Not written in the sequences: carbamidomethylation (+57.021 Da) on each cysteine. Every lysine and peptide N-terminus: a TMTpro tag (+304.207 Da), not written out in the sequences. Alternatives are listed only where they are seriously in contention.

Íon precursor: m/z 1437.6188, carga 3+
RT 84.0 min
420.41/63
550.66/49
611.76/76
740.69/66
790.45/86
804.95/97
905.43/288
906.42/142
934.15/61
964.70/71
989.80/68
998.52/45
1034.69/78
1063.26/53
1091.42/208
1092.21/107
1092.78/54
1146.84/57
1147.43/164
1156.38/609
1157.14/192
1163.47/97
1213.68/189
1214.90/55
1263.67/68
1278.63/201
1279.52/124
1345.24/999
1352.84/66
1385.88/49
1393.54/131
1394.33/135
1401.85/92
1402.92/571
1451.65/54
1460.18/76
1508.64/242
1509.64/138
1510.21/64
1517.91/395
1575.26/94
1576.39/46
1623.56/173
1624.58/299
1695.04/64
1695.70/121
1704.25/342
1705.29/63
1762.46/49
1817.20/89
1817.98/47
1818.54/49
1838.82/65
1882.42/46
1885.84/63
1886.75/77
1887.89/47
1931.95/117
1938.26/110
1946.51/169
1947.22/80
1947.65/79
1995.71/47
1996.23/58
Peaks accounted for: 1092.78 -> y7, 804.95 -> y11 2+, 934.15 -> y13 2+ +EE, 1995.71 -> y14 +E, 998.52 -> y14 2+, 1063.26 -> y15 2+ +E, 1091.42 -> y16 2+ +G, 1156.38 -> y17 2+ +E, 1213.68 -> y18 2+ +D, 1401.85 -> y21 2+ +DYV, 1946.51 -> y30 2+, 420.41 -> b1 +D, 790.45 -> b4 +EIQ, 905.43 -> b5 +D, 1034.69 -> b6 +E, 1163.47 -> b7 +E, 1393.54 -> b9 +DD, 1508.64 -> b10 +D, 1623.56 -> b11 +D, 1885.84 -> b13 +YV, 1147.43 -> y17-NH3 2+ or y17-H2O 2+, 1278.63 -> b8 or b19-H2O 2+, 1509.64 -> b10 13C, 1886.75 -> b13 13C
Top candidate: DEIQDEEDDDDYVDEGEEEEEEEEEGLRGEK (99%)
Modified residues: only the fixed ones
Monoisotopic mass: 4309.8287 Da
Error: +1.4 ppm
Matched intensity: 39%
Species: Mus musculus
Measured neutral mass: 4309.835 Da
Order taken from the database: E2-Q4, Y12-V13, E25-K31

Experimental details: Sampled organism(s): Mus musculus. Proteomics part of a multi-omics study of retinal aging across nine genetically diverse mouse strains (C57BL/6J, 129S1/SvImJ, NZO/HlLtJ, WSB/EiJ, CAST/EiJ, PWK/PhJ, NOD/ShiLtJ, A/J, BALB/cJ) at 4, 12 and 18+ months in both sexes. Retinal samples were randomized into TMTpro 16-plex multiplexes with a pooled carrier channel, so each run mixes strains and ages. Cleavage enzyme: trypsin. Acquisition details: instrument Orbitrap Eclipse, fragmentation CID. Low-resolution MS/MS; allow 0.5 m/z on fragment masses.